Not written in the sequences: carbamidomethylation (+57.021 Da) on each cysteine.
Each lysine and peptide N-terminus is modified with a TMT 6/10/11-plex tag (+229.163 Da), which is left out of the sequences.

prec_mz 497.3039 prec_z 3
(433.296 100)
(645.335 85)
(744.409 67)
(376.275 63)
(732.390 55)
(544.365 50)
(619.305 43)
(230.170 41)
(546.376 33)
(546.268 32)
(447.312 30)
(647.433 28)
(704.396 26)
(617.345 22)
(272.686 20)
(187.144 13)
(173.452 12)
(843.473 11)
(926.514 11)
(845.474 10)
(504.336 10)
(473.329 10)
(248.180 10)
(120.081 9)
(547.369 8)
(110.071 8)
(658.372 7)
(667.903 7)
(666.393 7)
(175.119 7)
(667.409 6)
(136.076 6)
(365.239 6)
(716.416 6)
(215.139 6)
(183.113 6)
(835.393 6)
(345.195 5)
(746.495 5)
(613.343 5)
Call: DGSGVVVTIGK (prob. 0.99)
Modifications: only the fixed ones
Formula: C60[13C]8H118N14[15N]2O20
Theoretical neutral mass: 1488.8917 Da
Error: -1.3 ppm
Explained intensity: 60%
Bond coverage: 8 of 10
Measured neutral mass: 1488.890 Da
Order not shown by the fragments: G2-G4
Peaks accounted for: 433.296 [y2], 645.335 [b5], 744.409 [b6], 376.275 [y1], 230.170 [whole tag], 546.376 [y3], 546.268 [b4], 647.433 [y4], 617.345 [a5], 187.144 [int. TI-CO], 843.473 [b7], 926.514 [b8-H2O], 365.239 [y5-NH3²⁺], 716.416 [a6], 215.139 [int. TI], 345.195 [b1], 746.495 [y5]

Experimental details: Sample source (organism): Arabidopsis thaliana. enzyme=trypsin. Fragment spectra were generated by HCD and measured on Q Exactive.